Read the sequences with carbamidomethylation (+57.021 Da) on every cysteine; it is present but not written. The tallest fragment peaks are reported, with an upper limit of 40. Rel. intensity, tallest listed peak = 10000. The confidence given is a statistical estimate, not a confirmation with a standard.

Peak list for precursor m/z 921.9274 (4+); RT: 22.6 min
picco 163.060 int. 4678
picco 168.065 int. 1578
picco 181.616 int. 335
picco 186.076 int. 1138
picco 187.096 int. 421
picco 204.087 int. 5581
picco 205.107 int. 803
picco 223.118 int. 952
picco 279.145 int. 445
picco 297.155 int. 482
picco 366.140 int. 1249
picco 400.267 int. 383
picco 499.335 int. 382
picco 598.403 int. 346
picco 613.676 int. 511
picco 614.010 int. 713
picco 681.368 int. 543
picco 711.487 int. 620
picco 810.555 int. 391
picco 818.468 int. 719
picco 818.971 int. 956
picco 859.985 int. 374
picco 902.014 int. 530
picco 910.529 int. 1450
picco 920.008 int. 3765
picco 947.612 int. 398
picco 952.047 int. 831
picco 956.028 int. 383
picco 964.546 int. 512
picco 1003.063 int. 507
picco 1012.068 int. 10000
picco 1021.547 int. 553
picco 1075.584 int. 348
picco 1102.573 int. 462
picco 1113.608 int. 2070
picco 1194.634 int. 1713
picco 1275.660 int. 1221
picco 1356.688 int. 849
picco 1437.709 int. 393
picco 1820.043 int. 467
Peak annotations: y3 +RPK (400.267), y4 +V (499.335), y5 +V (598.403), y6 +L (711.487), y7 +V (810.555), y8 +H (947.612), y14++ (818.468), ox HexNAc-2H2O (168.065), ox HexNAc-H2O (186.076), ox HexNAc (204.087), ox HexHexNAc (366.140), Y0++ (910.529), Y1++ (1012.068), Y2++ (1113.608), Y3++ (1194.634), Y4++ (1275.660), Y5++ (1356.688), Y0 (1820.043), int APQ (297.155), y14++ isotope (818.971)
Likeliest peptide: IAPQTN[Glycan:HexNAc2Hex9]FTHVLVVRPK
Confidence: very likely, 90%
Chemical formula: C154H254N26O76
Cleavages seen: 7 of 15
Protein: Translocon-associated protein subunit beta (SsRbeta, Q9VUZ0)

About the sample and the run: The analysed material came from Drosophila melanogaster. The sample: material: ovary; genotype: transgenic Zucchini-TurboID; treatment: bait: Zucchini-TurboID; extract: streptavidin-enriched biotinylated peptides. Proteins were proteolysed with trypsin. Precursors were fragmented using HCD; instrument: Orbitrap Eclipse.